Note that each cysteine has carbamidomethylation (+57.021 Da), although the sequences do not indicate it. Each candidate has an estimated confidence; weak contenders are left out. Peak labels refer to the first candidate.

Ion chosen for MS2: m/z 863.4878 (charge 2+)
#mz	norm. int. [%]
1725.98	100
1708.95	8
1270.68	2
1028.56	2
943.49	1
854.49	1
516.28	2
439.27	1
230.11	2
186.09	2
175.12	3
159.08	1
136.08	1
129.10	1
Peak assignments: 175.12 is y1 +R | 1028.56 is y10 | 1270.68 is b12 | 439.27 is y4-NH3 | 854.49 is parent-H2O++
Assignment: RLEVSLPSSLGMPLAR, 0.60
Observed mass: 1724.961 Da

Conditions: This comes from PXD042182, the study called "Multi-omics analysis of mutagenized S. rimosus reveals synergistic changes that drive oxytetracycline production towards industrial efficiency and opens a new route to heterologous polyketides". The specimen is from Streptomyces rimosus subsp. rimosus. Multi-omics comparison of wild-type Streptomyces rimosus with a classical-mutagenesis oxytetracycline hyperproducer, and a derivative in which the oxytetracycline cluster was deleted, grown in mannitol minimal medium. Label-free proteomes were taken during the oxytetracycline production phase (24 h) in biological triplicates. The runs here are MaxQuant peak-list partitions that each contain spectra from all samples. The sample: material: cells. For digestion, trypsin was used. Run on Q Exactive HF. Charge deconvolution was applied to those fragments whose charge was readable.